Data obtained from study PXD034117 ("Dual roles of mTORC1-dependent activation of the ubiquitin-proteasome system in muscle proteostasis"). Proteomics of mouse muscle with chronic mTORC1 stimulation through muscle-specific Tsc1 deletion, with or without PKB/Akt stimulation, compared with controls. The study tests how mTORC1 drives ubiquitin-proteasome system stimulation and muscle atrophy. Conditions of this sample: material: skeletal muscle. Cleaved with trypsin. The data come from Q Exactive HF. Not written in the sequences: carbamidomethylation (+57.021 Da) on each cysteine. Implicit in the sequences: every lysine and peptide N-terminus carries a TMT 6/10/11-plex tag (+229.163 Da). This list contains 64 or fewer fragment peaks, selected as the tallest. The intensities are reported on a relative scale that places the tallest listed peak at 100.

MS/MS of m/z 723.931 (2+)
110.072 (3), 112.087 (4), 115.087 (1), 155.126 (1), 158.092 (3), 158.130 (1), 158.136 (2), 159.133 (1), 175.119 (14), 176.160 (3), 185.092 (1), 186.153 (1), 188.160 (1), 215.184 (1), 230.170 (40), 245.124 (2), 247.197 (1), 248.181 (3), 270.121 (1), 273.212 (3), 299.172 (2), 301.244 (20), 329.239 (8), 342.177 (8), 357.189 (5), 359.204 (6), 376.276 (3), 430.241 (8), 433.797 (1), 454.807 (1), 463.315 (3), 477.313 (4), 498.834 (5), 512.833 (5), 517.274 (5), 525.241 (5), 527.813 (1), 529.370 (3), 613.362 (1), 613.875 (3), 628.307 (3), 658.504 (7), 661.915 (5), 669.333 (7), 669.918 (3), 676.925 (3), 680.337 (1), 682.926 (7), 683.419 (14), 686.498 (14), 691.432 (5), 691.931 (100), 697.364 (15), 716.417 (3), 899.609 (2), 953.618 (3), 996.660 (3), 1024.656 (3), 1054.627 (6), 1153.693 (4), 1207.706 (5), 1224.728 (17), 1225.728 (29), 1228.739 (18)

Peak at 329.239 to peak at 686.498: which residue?
That is a gap of 357.259, so it matches lysine (K) with a TMT 6/10/11-plex tag (residue mass 357.258).

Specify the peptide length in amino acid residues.
9 residues.

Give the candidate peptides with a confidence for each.
VKPM[Oxidation]SAPSR (99%)

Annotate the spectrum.
691.931 = parent-CH4SO(2+), 230.170 = tag ion, 301.244 = a(1), 697.364 = y(7)-CH4SO, 175.119 = y(1), 686.498 = b(2), 342.177 = y(3)-NH3, 329.239 = b(1), 430.241 = y(4), 658.504 = a(2), 359.204 = y(3), 1054.627 = y(8)-CH4SO, 517.274 = y(5), 112.087 = imm R-NH3, 953.618 = b(5)-CH4SO, 1024.656 = b(6)-CH4SO, 158.092 = y(1)-NH3, 245.124 = y(2)-NH3

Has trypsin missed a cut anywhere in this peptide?
No missed sites.